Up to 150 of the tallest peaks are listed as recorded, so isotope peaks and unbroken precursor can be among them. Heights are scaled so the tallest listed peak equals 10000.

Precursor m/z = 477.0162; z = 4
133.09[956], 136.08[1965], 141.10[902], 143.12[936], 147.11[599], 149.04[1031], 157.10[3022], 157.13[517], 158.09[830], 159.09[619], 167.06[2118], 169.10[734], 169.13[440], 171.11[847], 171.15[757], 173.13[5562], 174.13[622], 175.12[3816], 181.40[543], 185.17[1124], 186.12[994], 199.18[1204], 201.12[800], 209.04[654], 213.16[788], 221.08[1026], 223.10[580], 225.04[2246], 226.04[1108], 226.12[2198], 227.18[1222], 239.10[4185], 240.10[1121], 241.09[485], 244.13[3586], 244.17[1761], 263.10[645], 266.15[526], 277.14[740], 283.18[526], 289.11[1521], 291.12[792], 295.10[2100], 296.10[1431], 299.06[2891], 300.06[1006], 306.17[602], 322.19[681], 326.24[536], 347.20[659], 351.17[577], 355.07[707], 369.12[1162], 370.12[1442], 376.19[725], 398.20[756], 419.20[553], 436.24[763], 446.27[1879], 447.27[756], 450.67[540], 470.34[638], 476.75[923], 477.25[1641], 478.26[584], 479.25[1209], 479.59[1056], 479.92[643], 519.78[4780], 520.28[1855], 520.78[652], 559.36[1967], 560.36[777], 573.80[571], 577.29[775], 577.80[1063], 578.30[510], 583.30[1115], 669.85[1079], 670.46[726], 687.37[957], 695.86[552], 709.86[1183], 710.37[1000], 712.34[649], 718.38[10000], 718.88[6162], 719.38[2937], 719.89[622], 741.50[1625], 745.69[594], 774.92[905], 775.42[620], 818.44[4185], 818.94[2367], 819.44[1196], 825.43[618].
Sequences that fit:
1. LGVSLPK(+57.02)DGRLEFNFR (confidence 0.85)
2. something else (confidence 0.15)
Modified residues: carbamidomethylation on K7; Molecular formula: C86H137N25O24; Monoisotopic mass: 1904.0268 Da; Precursor mass error: +4.6 ppm; Share of listed intensity explained: 46%; Backbone bonds with an ion: 13 of 15; Species: Nitrospira moscoviensis; Observed mass: 1904.036 Da
Peak annotations: a2 = 143.12 | y1-NH3 = 158.09 | b2 = 171.11 | y1 = 175.12 | internal GVS-H2O = 226.12 | internal GVS = 244.13 | y2 = 322.19 | internal PK(+57.02)D = 398.20 | y3-NH3 = 419.20 | y3 = 436.24 | y11(3+) = 479.25 | y11(3+) 13C = 479.59 | y11(3+) 13C2 = 479.92 | y8(2+) = 519.78 | y8(2+) 13C = 520.28 | y8(2+) 13C2 = 520.78 | y9(2+) = 577.29 | y9(2+) 13C = 577.80 | y9(2+) 13C2 = 578.30 | y4 = 583.30 | y10(2+) = 669.85 | y11-NH3(2+) = 709.86 | y11-NH3(2+) 13C = 710.37 | y5 = 712.34 | y11(2+) = 718.38 | y11(2+) 13C = 718.88 | y11(2+) 13C2 = 719.38 | y11(2+) 13C3 = 719.89 | y12(2+) = 774.92 | y12(2+) 13C = 775.42 | y13(2+) = 818.44 | y13(2+) 13C = 818.94 | y13(2+) 13C2 = 819.44 | y6 = 825.43

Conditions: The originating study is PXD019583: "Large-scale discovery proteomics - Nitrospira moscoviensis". The biological material was derived from Nitrospira moscoviensis. Recorded for this sample: strain: M-1; genome: NZ_CP011801.1; material: cells; medium: NOB mineral salts medium with nitrite; setting: membrane bioreactor, steady state; extract: membrane protein fraction (DDM solubilised). Digestion was done with trypsin. Note that the instrument was Q Exactive.